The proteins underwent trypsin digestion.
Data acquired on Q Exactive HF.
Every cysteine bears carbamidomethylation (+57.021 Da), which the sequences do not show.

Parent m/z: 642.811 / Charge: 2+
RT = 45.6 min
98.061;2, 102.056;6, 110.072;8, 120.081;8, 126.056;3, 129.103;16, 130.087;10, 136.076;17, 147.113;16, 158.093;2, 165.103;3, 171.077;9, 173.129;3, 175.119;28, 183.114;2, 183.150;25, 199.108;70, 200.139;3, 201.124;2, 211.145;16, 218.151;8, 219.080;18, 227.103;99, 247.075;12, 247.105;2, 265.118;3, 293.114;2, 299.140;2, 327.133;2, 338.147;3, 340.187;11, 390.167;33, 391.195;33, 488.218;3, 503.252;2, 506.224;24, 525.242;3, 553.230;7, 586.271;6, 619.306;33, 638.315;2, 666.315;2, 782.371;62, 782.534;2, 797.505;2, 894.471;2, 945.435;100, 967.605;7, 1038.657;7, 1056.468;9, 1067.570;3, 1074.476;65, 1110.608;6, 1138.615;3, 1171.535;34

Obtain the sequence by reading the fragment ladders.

A precursor at m/z 642.811 with charge 2+ means a neutral mass of 1283.607 Da.

y ladder, starting at 19.018 for water plus a proton, read from the C-terminus:
y1 175.119: +156.101 = R
y3 391.195: +216.076 = a mass that would fit D + T, or E + S
y4 506.224: +115.029 = D
y5 619.306: +113.082 = L/I
y6 782.371: +163.065 = Y
y7 945.435: +163.064 = Y
y8 1074.476: +129.041 = E
y9 1171.535: +97.059 = P
Spacing between the final y ion and MH+: 113.08 = L/I

We read the b series from the N-terminus, starting from a proton (1.007):
b2 211.145: +210.138 = a mass that would fit L/I + P
b3 340.187: +129.042 = E
b4 503.252: +163.065 = Y
b5 666.315: +163.063 = Y

The steps fix LPEYYLD<gap 216.076>R, where a mass stands for residues that they leave open. Each L may be isoleucine.

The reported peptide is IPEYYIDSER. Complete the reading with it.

- SE: calculated 216.075, observed 216.076
Calculated mass 1283.603 Da; observed 1283.607 Da.

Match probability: 99%
Assignments:
- 175.119: y1
- 391.195: y3
- 506.224: y4
- 619.306: y5
- 782.371: y6
- 945.435: y7
- 1074.476: y8
- 1171.535: y9
- 586.271: y9 2+
- 211.145: b2
- 340.187: b3
- 503.252: b4
- 666.315: b5
- 158.093: y1-NH3
- 1056.468: y8-H2O
- 183.150: a2
- 199.108: internal-PE-CO
- 227.103: internal-PE
- 265.118: internal-EY-CO
- 293.114: internal-EY
- 299.140: internal-YY-CO
- 327.133: internal-YY
- 390.167: internal-PEY
- 553.230: internal-PEYY
- 102.056: imm(E)
- 136.076: imm(Y)
Another precursor seems to contribute: DMAGLLRPAAAAK [z=2] - y1 147.113, y2 218.151, b2 247.075, b5 488.218, y8 797.505, y10 967.605, b11 1067.570, b12 1138.615